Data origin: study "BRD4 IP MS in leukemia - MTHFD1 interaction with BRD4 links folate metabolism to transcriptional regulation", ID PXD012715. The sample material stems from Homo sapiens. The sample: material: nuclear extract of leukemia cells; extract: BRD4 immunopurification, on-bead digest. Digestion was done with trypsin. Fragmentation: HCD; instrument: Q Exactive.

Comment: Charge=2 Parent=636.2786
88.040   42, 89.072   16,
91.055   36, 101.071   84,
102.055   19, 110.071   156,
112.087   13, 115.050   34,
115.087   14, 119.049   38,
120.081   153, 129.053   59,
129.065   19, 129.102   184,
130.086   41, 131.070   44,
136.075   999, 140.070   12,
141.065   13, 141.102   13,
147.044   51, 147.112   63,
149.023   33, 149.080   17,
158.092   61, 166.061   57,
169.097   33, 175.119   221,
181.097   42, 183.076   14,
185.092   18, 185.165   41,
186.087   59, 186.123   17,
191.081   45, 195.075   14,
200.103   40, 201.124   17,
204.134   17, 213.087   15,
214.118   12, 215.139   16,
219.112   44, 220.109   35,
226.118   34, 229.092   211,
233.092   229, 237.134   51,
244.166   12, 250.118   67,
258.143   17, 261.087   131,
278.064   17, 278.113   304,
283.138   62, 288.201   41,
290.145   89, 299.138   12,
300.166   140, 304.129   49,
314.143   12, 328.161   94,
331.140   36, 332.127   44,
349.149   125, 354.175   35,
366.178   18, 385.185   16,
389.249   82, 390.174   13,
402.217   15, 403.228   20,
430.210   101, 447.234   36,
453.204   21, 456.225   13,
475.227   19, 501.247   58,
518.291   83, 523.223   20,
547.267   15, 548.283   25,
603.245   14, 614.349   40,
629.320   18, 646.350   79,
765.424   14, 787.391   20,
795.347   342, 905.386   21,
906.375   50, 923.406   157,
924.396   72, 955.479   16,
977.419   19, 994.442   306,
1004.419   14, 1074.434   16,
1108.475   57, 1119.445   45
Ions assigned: y1 = 175.119, y2 = 288.201, y3 = 389.249, y4 = 518.291, y5 = 646.350, y6 = 795.347, y7 = 923.406, y8 = 994.442, y9 = 1108.475, b2 = 278.113, b3 = 349.149, y1-NH3 = 158.092, y5-NH3 = 629.320, y7-H2O = 905.386, y7-NH3 = 906.375, y7-H2O(2+) = 453.204, y8-NH3 = 977.419, b2-NH3 = 261.087, b3-H2O = 331.140, b3-NH3 = 332.127, a2 = 250.118, internal NA = 186.087, internal AQ = 200.103, internal TI = 215.139, internal QC(+45.99) = 278.064, internal NAQ = 314.143, immonium Q = 101.071, immonium E = 102.055, immonium R-NH3 = 112.087, immonium Y = 136.075
Candidate: YNAQC(+45.99)QETIR [confident]
PTMs: methylthio (MMTS) blocking on C5
Molecular formula: C51H82N16O18S2
Monoisotopic mass: 1270.5434 Da
Precursor error: -0.6 ppm
Source protein: Midkine (MDK, P21741)
Protein positions: 112-121
Organism: Homo sapiens